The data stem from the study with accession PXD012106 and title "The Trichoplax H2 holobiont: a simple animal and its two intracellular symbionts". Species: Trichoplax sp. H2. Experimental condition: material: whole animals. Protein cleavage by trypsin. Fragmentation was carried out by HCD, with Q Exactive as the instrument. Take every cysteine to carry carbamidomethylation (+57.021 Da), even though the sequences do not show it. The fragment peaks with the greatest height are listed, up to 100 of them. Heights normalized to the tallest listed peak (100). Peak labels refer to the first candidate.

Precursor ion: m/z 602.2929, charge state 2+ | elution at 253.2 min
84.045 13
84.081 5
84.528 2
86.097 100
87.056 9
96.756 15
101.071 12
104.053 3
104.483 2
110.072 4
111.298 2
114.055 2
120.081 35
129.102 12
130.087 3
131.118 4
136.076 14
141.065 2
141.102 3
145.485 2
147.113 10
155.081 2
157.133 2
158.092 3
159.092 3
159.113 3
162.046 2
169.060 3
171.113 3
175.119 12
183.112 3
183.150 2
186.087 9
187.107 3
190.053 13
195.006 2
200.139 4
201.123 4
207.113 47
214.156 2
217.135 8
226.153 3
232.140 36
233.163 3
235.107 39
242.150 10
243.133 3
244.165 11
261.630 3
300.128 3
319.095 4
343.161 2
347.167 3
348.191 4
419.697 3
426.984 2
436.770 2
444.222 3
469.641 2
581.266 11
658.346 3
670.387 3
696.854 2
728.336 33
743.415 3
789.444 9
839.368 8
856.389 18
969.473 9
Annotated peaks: imm Q-NH3 = 84.045, imm L/I = 86.097, imm Q = 101.071, imm F = 120.081, y1-NH3 = 158.092, y1 = 175.119, a2 = 207.113, internal-IQ-CO = 214.156, y2 = 232.140, b2 = 235.107, internal-IQ = 242.150, y3 = 347.167, b3 = 348.191, y7-H2O^2 = 419.697, y5 = 581.266, y6 = 728.336, y7-NH3 = 839.368, y7 = 856.389, y8 = 969.473
Putative peptide: SFIQFFSDGR (confidence 0.99)
Mods: none
Theoretical neutral mass: 1202.5720 Da
Precursor error: -0.6 ppm
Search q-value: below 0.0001
Neutral mass: 1202.571 Da